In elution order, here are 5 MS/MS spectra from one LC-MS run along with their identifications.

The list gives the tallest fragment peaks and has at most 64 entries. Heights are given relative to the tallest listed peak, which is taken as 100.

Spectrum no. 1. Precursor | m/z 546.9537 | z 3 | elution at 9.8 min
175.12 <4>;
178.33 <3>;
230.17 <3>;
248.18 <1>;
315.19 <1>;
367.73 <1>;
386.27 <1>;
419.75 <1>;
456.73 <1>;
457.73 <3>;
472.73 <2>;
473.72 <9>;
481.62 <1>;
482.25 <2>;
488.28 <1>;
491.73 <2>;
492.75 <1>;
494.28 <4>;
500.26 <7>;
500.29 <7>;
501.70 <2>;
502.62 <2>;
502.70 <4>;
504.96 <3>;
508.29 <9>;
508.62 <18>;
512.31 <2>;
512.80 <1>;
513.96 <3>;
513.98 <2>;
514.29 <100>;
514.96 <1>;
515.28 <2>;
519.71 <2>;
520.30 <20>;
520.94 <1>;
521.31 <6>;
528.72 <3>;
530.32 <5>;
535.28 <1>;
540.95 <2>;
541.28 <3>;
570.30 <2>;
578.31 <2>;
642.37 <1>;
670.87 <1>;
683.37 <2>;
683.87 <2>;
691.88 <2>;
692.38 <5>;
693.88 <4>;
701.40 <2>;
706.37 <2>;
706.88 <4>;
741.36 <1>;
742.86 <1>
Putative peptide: [TMT6plex]-RGS[Phospho]GK[TMT6plex]DSHTR (90%)
Explained intensity: 49%
Source protein: Myelin basic protein (Mbp, P04370)
Assigned peaks:
175.12 <4> y1+;
178.33 <3> n/a;
230.17 <3> cleaved tag;
248.18 <1> n/a;
315.19 <1> n/a;
367.73 <1> n/a;
386.27 <1> b1+;
419.75 <1> n/a;
456.73 <1> n/a;
457.73 <3> n/a;
472.73 <2> n/a;
473.72 <9> n/a;
481.62 <1> n/a;
482.25 <2> y4-H2O+;
488.28 <1> n/a;
491.73 <2> n/a;
492.75 <1> n/a;
494.28 <4> n/a;
500.26 <7> y4+;
500.29 <7> n/a;
501.70 <2> n/a;
502.62 <2> n/a;
502.70 <4> n/a;
504.96 <3> n/a;
508.29 <9> n/a;
508.62 <18> n/a;
512.31 <2> b3-H3PO4+;
512.80 <1> n/a;
513.96 <3> n/a;
513.98 <2> n/a;
514.29 <100> precursor-H3PO4+++;
514.96 <1> n/a;
515.28 <2> y7++;
519.71 <2> n/a;
520.30 <20> n/a;
520.94 <1> n/a;
521.31 <6> b6-H3PO4++;
528.72 <3> n/a;
530.32 <5> n/a;
535.28 <1> n/a;
540.95 <2> precursor-H2O+++;
541.28 <3> precursor-NH3+++;
570.30 <2> b6++;
578.31 <2> y9-H3PO4++;
642.37 <1> n/a;
670.87 <1> n/a;
683.37 <2> n/a;
683.87 <2> n/a;
691.88 <2> n/a;
692.38 <5> n/a;
693.88 <4> n/a;
701.40 <2> n/a;
706.37 <2> n/a;
706.88 <4> n/a;
741.36 <1> n/a;
742.86 <1> n/a

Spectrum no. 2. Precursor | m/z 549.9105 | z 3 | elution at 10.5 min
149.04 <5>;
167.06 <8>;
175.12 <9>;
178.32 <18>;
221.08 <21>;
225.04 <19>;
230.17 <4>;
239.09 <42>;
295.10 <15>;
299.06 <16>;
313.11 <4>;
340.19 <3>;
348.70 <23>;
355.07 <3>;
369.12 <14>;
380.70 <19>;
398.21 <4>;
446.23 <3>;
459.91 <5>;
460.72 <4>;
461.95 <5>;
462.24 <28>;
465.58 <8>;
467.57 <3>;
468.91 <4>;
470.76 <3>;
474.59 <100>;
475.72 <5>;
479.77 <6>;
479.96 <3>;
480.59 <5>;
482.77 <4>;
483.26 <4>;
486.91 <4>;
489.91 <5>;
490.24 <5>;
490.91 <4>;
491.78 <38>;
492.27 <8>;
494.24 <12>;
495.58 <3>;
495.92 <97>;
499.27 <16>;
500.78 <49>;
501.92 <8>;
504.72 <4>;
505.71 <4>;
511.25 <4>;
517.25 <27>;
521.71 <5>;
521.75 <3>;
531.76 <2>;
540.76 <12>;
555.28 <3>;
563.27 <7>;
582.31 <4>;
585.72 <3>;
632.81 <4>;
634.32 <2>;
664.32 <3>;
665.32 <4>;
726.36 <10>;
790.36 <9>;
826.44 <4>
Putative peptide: [TMT6plex]-M[Oxidation]ADTGS[Phospho]PGM[Oxidation]QRR (85%)
Explained intensity: 17%
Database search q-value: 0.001
Source protein: Kinesin-like protein KIF1B (Kif1b, Q60575)
Assigned peaks:
149.04 <5> n/a;
167.06 <8> n/a;
175.12 <9> y1+;
178.32 <18> n/a;
221.08 <21> n/a;
225.04 <19> n/a;
230.17 <4> cleaved tag;
239.09 <42> n/a;
295.10 <15> n/a;
299.06 <16> n/a;
313.11 <4> n/a;
340.19 <3> n/a;
348.70 <23> y6-CH4SO++;
355.07 <3> n/a;
369.12 <14> n/a;
380.70 <19> y6++;
398.21 <4> n/a;
446.23 <3> n/a;
459.91 <5> n/a;
460.72 <4> n/a;
461.95 <5> n/a;
462.24 <28> n/a;
465.58 <8> n/a;
467.57 <3> n/a;
468.91 <4> n/a;
470.76 <3> n/a;
474.59 <100> n/a;
475.72 <5> n/a;
479.77 <6> n/a;
479.96 <3> n/a;
480.59 <5> n/a;
482.77 <4> n/a;
483.26 <4> n/a;
486.91 <4> n/a;
489.91 <5> n/a;
490.24 <5> n/a;
490.91 <4> n/a;
491.78 <38> n/a;
492.27 <8> n/a;
494.24 <12> y9-H3PO4++;
495.58 <3> n/a;
495.92 <97> n/a;
499.27 <16> b3-CH4SO+;
500.78 <49> n/a;
501.92 <8> n/a;
504.72 <4> n/a;
505.71 <4> n/a;
511.25 <4> n/a;
517.25 <27> precursor-H3PO4+++;
521.71 <5> n/a;
521.75 <3> n/a;
531.76 <2> n/a;
540.76 <12> n/a;
555.28 <3> n/a;
563.27 <7> b3+;
582.31 <4> n/a;
585.72 <3> n/a;
632.81 <4> n/a;
634.32 <2> n/a;
664.32 <3> b4+;
665.32 <4> n/a;
726.36 <10> n/a;
790.36 <9> b6-H3PO4+;
826.44 <4> n/a

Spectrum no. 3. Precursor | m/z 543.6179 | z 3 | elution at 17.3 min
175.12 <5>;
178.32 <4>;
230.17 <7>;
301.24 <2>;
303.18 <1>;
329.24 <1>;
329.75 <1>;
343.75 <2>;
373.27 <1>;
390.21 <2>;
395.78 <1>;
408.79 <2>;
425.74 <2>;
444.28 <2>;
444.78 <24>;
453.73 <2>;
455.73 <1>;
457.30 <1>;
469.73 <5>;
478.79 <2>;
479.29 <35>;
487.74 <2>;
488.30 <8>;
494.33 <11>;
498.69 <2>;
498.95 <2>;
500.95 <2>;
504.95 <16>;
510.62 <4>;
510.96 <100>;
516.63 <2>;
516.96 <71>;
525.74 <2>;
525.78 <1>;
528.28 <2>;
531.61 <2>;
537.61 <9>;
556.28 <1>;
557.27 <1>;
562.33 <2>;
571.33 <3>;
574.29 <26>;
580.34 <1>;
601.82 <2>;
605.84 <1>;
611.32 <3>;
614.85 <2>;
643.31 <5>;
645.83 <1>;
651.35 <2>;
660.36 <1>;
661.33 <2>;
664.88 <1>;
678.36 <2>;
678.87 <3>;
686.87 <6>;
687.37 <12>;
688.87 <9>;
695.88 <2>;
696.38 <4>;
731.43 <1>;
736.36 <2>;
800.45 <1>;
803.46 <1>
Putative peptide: [TMT6plex]-VK[TMT6plex]SDS[Phospho]PSSQR (95%)
Explained intensity: 53%
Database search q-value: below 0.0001
Source protein: T-complex protein 11-like protein 1 (Tcp11l1, Q8BTG3)
Assigned peaks:
175.12 <5> y1+;
178.32 <4> n/a;
230.17 <7> cleaved tag;
301.24 <2> a1+;
303.18 <1> y2+;
329.24 <1> b1+;
329.75 <1> n/a;
343.75 <2> b2++;
373.27 <1> n/a;
390.21 <2> y3+;
395.78 <1> n/a;
408.79 <2> n/a;
425.74 <2> n/a;
444.28 <2> n/a;
444.78 <24> b4++;
453.73 <2> n/a;
455.73 <1> n/a;
457.30 <1> n/a;
469.73 <5> n/a;
478.79 <2> n/a;
479.29 <35> b5-H3PO4++;
487.74 <2> n/a;
488.30 <8> n/a;
494.33 <11> n/a;
498.69 <2> n/a;
498.95 <2> n/a;
500.95 <2> n/a;
504.95 <16> n/a;
510.62 <4> n/a;
510.96 <100> precursor-H3PO4+++;
516.63 <2> n/a;
516.96 <71> n/a;
525.74 <2> n/a;
525.78 <1> n/a;
528.28 <2> b5++;
531.61 <2> n/a;
537.61 <9> precursor-H2O+++;
556.28 <1> y5-H2O+;
557.27 <1> y5-NH3+;
562.33 <2> n/a;
571.33 <3> b7-H3PO4++;
574.29 <26> y5+;
580.34 <1> n/a;
601.82 <2> y9-H3PO4++;
605.84 <1> n/a;
611.32 <3> b7-H2O++;
614.85 <2> b8-H3PO4++;
643.31 <5> y6-H3PO4+;
645.83 <1> n/a;
651.35 <2> n/a;
660.36 <1> n/a;
661.33 <2> n/a;
664.88 <1> n/a;
678.36 <2> n/a;
678.87 <3> n/a;
686.87 <6> n/a;
687.37 <12> n/a;
688.87 <9> n/a;
695.88 <2> n/a;
696.38 <4> n/a;
731.43 <1> n/a;
736.36 <2> n/a;
800.45 <1> n/a;
803.46 <1> n/a

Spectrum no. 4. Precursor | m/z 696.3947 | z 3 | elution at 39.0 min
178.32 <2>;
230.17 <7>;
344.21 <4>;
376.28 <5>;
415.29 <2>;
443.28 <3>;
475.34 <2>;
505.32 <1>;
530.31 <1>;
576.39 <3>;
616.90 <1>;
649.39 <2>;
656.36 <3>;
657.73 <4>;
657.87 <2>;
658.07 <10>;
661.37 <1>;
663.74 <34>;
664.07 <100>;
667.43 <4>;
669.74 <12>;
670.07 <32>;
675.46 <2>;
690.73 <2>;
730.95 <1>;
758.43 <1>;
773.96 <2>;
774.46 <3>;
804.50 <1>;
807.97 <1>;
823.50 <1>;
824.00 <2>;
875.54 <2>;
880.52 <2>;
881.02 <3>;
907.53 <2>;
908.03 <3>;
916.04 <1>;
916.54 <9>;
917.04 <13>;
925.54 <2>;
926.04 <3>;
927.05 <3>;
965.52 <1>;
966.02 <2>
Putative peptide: [TMT6plex]-NVSGS[Phospho]TK[TMT6plex]AEVTVK[TMT6plex] (90%)
Explained intensity: 29%
Source protein: Titin (Ttn, A2ASS6)
Assigned peaks:
178.32 <2> n/a;
230.17 <7> cleaved tag;
344.21 <4> b1+;
376.28 <5> y1+;
415.29 <2> a2+;
443.28 <3> b2+;
475.34 <2> y2+;
505.32 <1> n/a;
530.31 <1> b3+;
576.39 <3> y3+;
616.90 <1> y7++;
649.39 <2> n/a;
656.36 <3> b5-H3PO4+;
657.73 <4> n/a;
657.87 <2> b9-H3PO4++;
658.07 <10> n/a;
661.37 <1> n/a;
663.74 <34> precursor-H3PO4+++;
664.07 <100> n/a;
667.43 <4> y8++;
669.74 <12> n/a;
670.07 <32> n/a;
675.46 <2> y4+;
690.73 <2> precursor-NH3+++;
730.95 <1> n/a;
758.43 <1> n/a;
773.96 <2> y11-H3PO4++;
774.46 <3> y11-H3PO4++ isotope;
804.50 <1> y5+;
807.97 <1> n/a;
823.50 <1> y12-H3PO4++;
824.00 <2> y12-H3PO4++ isotope;
875.54 <2> y6+;
880.52 <2> n/a;
881.02 <3> n/a;
907.53 <2> n/a;
908.03 <3> n/a;
916.04 <1> n/a;
916.54 <9> n/a;
917.04 <13> n/a;
925.54 <2> n/a;
926.04 <3> n/a;
927.05 <3> n/a;
965.52 <1> n/a;
966.02 <2> n/a

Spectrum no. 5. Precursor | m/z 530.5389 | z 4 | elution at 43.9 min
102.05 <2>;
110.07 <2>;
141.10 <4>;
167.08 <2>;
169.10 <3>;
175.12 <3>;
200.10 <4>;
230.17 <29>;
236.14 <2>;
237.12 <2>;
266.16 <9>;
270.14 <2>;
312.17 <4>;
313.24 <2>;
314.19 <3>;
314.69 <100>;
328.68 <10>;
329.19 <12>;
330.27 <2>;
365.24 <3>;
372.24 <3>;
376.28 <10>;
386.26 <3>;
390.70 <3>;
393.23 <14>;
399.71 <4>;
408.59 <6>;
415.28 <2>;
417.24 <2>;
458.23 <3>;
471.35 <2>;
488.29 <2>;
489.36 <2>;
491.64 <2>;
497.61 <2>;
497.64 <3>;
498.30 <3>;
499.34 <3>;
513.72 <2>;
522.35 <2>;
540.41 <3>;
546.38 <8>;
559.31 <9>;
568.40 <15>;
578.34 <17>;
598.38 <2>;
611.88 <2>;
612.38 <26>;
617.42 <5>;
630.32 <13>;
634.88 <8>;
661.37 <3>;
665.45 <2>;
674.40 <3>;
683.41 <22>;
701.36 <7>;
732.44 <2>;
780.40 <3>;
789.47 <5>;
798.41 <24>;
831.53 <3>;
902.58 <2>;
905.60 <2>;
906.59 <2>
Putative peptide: [TMT6plex]-YPS[Phospho]PPLK[TMT6plex]PATAEPGR (99%)
Explained intensity: 50%
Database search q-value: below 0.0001
Source protein: Cardiac-enriched FHL2-interacting protein (CEFIP, D3Z1D3)
Assigned peaks:
102.05 <2> E immonium;
110.07 <2> n/a;
141.10 <4> n/a;
167.08 <2> n/a;
169.10 <3> n/a;
175.12 <3> y1+;
200.10 <4> n/a;
230.17 <29> cleaved tag;
236.14 <2> n/a;
237.12 <2> n/a;
266.16 <9> n/a;
270.14 <2> internal PAT;
312.17 <4> y3-NH3+;
313.24 <2> n/a;
314.19 <3> n/a;
314.69 <100> n/a;
328.68 <10> n/a;
329.19 <12> y3+;
330.27 <2> n/a;
365.24 <3> a1+;
372.24 <3> n/a;
376.28 <10> n/a;
386.26 <3> n/a;
390.70 <3> y8-H2O++;
393.23 <14> b1+;
399.71 <4> y8++;
408.59 <6> n/a;
415.28 <2> n/a;
417.24 <2> n/a;
458.23 <3> y4+;
471.35 <2> n/a;
488.29 <2> y12+++;
489.36 <2> n/a;
491.64 <2> n/a;
497.61 <2> n/a;
497.64 <3> n/a;
498.30 <3> n/a;
499.34 <3> n/a;
513.72 <2> n/a;
522.35 <2> n/a;
540.41 <3> n/a;
546.38 <8> n/a;
559.31 <9> b3-H3PO4+;
568.40 <15> internal PLK[TMT6plex];
578.34 <17> y9++;
598.38 <2> n/a;
611.88 <2> n/a;
612.38 <26> b7-H3PO4++;
617.42 <5> n/a;
630.32 <13> y6+;
634.88 <8> y10++;
661.37 <3> b7++;
665.45 <2> internal PPLK[TMT6plex];
674.40 <3> y11-H2O++;
683.41 <22> y11++;
701.36 <7> y7+;
732.44 <2> n/a;
780.40 <3> y8-H2O+;
789.47 <5> n/a;
798.41 <24> y8+;
831.53 <3> n/a;
902.58 <2> n/a;
905.60 <2> n/a;
906.59 <2> n/a

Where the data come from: The sample was taken from Mus musculus. The study asks how the natural compound Corylin delays aging in mice, using proteome, phosphoproteome and lysine acetylome profiling of quadriceps, kidney and liver from male and female mice. Young, aged, and aged Corylin-treated mice are compared, with samples multiplexed by TMT 10-plex labeling alongside a pooled reference channel. These runs are the phosphoproteome part. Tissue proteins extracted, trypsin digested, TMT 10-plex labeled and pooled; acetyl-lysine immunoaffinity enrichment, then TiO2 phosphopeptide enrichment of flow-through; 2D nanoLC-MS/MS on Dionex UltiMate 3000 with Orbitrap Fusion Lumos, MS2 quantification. Sample conditions: strain: C57BL/6J; material: quadriceps muscle; extract: TiO2 phosphopeptide enrichment (acetyl-lysine flow-through); sex: female; mixed groups: young, aged, aged + Corylin, pooled reference. Digestion was done with trypsin. MS instrument: Orbitrap Fusion Lumos.